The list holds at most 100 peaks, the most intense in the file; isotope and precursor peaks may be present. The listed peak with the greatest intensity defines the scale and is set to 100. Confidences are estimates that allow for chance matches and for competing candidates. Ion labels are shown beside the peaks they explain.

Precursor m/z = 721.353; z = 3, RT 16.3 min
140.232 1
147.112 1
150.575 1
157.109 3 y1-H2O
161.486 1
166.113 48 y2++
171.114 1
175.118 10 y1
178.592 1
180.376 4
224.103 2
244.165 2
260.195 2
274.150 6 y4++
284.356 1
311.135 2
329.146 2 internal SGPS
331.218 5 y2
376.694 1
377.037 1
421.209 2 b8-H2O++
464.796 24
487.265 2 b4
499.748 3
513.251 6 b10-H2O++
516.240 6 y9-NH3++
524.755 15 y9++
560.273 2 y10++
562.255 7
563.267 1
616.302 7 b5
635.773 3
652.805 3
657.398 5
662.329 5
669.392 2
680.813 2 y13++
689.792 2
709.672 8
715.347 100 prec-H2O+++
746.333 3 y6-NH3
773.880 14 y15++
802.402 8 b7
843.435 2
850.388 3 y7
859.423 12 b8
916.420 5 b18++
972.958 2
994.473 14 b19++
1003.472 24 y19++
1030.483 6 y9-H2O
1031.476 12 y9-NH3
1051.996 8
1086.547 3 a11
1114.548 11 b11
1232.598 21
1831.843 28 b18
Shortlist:
  RQTTEVSGPSAPTSSETDRR | 0.99
PTMs: none | Calculated monoisotopic mass: 2161.0360 Da | Intensity explained: 75% | Backbone bonds with an ion: 11 of 19 | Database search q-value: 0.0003 | Precursor neutral mass: 2161.037 Da

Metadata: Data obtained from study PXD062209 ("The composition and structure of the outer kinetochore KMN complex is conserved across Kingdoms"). Derived from Arabidopsis thaliana. For digestion, trypsin was used. Tandem mass spectra were obtained on Q Exactive.